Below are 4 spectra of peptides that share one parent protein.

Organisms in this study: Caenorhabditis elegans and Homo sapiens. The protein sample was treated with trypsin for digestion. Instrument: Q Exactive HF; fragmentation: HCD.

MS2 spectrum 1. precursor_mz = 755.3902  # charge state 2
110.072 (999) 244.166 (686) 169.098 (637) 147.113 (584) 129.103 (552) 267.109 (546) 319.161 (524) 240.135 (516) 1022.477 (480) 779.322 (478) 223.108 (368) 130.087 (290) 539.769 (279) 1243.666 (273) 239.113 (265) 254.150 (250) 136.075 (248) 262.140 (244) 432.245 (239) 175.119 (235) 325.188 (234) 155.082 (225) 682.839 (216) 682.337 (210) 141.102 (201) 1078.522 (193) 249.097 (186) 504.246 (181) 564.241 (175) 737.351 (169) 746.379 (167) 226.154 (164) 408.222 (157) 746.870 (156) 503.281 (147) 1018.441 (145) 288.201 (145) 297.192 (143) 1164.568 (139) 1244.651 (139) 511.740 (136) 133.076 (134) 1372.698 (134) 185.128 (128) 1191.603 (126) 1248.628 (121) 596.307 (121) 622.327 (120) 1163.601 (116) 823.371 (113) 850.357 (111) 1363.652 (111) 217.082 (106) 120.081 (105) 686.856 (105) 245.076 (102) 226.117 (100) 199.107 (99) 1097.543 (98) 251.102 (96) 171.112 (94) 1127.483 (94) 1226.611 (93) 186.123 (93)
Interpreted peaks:
m/z 147.113: y1+ +K
m/z 262.140: y2+ +D
m/z 319.161: y3+ +G
m/z 432.245: y4+ +L
m/z 503.281: y5+ +A
m/z 1243.666: y12+
m/z 622.327: y12++
m/z 1372.698: y13+ +E
m/z 686.856: y13++
m/z 267.109: b2+ +HE
m/z 823.371: b7+
m/z 504.246: b9++ +LA
m/z 1078.522: b10+ +A
m/z 539.769: b10++
m/z 1191.603: b11+ +L
m/z 596.307: b11++
m/z 1248.628: b12+ +G
m/z 1363.652: b13+ +D
m/z 682.337: b13++
m/z 129.103: y1-H2O+
m/z 130.087: y1-NH3+
m/z 249.097: b2-H2O+
m/z 239.113: a2+
m/z 746.379: precursor-H2O++
m/z 746.870: precursor-NH3++
m/z 171.112: internal-LG
m/z 185.128: internal-LA
m/z 110.072: imm(H)
m/z 682.839: b13++ isotope
Possible peptides:
1. HEGVERDLAALGDK: 0.99

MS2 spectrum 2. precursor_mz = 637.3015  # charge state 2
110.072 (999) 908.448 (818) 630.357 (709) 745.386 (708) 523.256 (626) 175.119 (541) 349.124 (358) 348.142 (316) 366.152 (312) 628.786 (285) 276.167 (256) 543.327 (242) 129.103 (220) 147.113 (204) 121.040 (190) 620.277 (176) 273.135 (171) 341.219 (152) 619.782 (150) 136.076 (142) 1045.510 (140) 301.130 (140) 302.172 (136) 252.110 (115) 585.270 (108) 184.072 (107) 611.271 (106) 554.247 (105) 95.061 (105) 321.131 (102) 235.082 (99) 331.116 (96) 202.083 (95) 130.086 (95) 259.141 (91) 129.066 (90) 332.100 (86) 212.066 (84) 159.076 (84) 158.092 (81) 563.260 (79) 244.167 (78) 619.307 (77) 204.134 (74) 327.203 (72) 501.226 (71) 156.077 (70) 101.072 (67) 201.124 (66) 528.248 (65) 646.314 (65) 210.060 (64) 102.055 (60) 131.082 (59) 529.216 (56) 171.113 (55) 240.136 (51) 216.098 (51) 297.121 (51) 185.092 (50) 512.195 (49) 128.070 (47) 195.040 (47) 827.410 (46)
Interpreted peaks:
m/z 175.119: y1+ +R
m/z 276.167: y2+ +T
m/z 543.327: y5+ +PAV
m/z 630.357: y6+ +S
m/z 745.386: y7+ +D
m/z 908.448: y8+ +Y
m/z 1045.510: y9+ +H
m/z 523.256: y9++
m/z 366.152: b3+ +NNH
m/z 529.216: b4+ +Y
m/z 158.092: y1-NH3+
m/z 259.141: y2-NH3+
m/z 212.066: b2-NH3+
m/z 348.142: b3-H2O+
m/z 349.124: b3-NH3+
m/z 512.195: b4-NH3+
m/z 628.786: precursor-NH3++
m/z 171.113: internal-AV
m/z 185.092: internal-SP
m/z 201.124: internal-VT
m/z 252.110: internal-NH
m/z 273.135: internal-HY-CO
m/z 301.130: internal-HY
m/z 110.072: imm(H)
m/z 136.076: imm(Y)
Possible peptides:
1. NNHYDSPAVTR: 0.99

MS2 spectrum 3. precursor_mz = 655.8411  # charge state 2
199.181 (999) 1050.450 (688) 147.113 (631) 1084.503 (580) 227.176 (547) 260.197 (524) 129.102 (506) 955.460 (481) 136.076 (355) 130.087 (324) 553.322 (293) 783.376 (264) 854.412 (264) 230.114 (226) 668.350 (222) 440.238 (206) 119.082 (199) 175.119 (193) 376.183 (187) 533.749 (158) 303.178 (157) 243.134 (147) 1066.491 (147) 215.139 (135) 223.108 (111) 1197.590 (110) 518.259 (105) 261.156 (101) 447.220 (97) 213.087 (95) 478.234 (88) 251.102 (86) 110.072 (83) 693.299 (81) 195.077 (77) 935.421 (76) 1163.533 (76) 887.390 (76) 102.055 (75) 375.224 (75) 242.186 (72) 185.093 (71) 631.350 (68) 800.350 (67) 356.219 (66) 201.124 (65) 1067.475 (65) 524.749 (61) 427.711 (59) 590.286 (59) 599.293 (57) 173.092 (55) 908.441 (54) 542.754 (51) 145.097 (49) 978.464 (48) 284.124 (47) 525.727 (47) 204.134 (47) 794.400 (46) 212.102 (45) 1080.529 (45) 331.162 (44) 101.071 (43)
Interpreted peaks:
m/z 175.119: y1+ +R
m/z 303.178: y2+ +Q
m/z 440.238: y3+ +H
m/z 553.322: y4+ +I
m/z 668.350: y5+ +D
m/z 783.376: y6+ +D
m/z 854.412: y7+ +A
m/z 427.711: y7++
m/z 955.460: y8+ +T
m/z 478.234: y8++
m/z 1084.503: y9+ +E
m/z 542.754: y9++
m/z 1197.590: y10+ +L
m/z 599.293: y10++
m/z 227.176: b2+ +IL
m/z 356.219: b3+ +E
m/z 1066.491: y9-H2O+
m/z 1067.475: y9-NH3+
m/z 533.749: y9-H2O++
m/z 590.286: y10-H2O++
m/z 199.181: a2+
m/z 145.097: internal-TA-CO
m/z 173.092: internal-TA
m/z 215.139: internal-LE-CO
m/z 243.134: internal-LE
m/z 101.071: imm(Q)
m/z 102.055: imm(E)
m/z 110.072: imm(H)
Possible peptides:
1. ILETADDIHQR: 0.99

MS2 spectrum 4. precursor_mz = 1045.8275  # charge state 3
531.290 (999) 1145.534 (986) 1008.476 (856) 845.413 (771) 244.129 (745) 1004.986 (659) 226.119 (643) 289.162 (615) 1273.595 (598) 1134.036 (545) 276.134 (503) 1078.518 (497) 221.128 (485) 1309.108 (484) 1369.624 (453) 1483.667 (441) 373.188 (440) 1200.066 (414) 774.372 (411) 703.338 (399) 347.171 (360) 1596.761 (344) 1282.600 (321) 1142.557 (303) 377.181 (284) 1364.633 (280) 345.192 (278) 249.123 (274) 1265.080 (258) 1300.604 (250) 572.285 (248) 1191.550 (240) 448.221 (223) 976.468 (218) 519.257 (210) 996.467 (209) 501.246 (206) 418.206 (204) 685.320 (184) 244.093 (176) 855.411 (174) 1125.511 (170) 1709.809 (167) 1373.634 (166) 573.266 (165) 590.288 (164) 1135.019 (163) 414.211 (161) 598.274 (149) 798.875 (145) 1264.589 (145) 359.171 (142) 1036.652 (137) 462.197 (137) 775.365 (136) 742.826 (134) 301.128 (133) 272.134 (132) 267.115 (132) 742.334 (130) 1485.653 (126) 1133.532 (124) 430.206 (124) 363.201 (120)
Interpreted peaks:
m/z 289.162: y2+ +NR
m/z 418.206: y3+ +E
m/z 531.290: y4+ +I
m/z 703.338: y6+ +GD
m/z 774.372: y7+ +A
m/z 845.413: y8+ +A
m/z 1008.476: y9+ +Y
m/z 1145.534: y10+ +H
m/z 573.266: y10++
m/z 1282.600: y11+ +H
m/z 1369.624: y12+ +S
m/z 685.320: y12++
m/z 1483.667: y13+ +N
m/z 742.334: y13++
m/z 1596.761: y14+ +L
m/z 798.875: y14++
m/z 1709.809: y15+ +L
m/z 855.411: y15++
m/z 976.468: y17++ +NQ
m/z 1004.986: y18++ +G
m/z 1078.518: y19++ +F
m/z 1142.557: y20++ +Q
m/z 1200.066: y21++ +D
m/z 1273.595: y22++ +F
m/z 1309.108: y23++ +A
m/z 244.129: b3+ +AAT
m/z 519.257: b5+ +FQ
m/z 590.288: b6+ +A
m/z 272.134: y2-NH3+
m/z 414.211: y8-H2O++
m/z 1264.589: y11-H2O+
m/z 996.467: y18-NH3++
m/z 1133.532: y20-H2O++
m/z 1134.036: y20-NH3++
m/z 1191.550: y21-NH3++
m/z 1265.080: y22-NH3++
m/z 1300.604: y23-NH3++
m/z 1364.633: y24-NH3++
m/z 226.119: b3-H2O+
m/z 373.188: b4-H2O+
m/z 501.246: b5-H2O+
m/z 572.285: b6-H2O+
m/z 221.128: internal-TF-CO
m/z 244.093: internal-DQ
m/z 249.123: internal-TF
m/z 276.134: internal-FQ
m/z 301.128: internal-HY
m/z 347.171: internal-FQA
m/z 359.171: internal-TFQ-H2O
m/z 377.181: internal-TFQ
m/z 448.221: internal-ATFQ
m/z 462.197: internal-QAFD
Possible peptides:
1. AATFQAFDQFGNQLLNSHHYAAGDIENR: 0.99

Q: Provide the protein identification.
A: Spectrin alpha chain (spc-1, Q21408, Caenorhabditis elegans).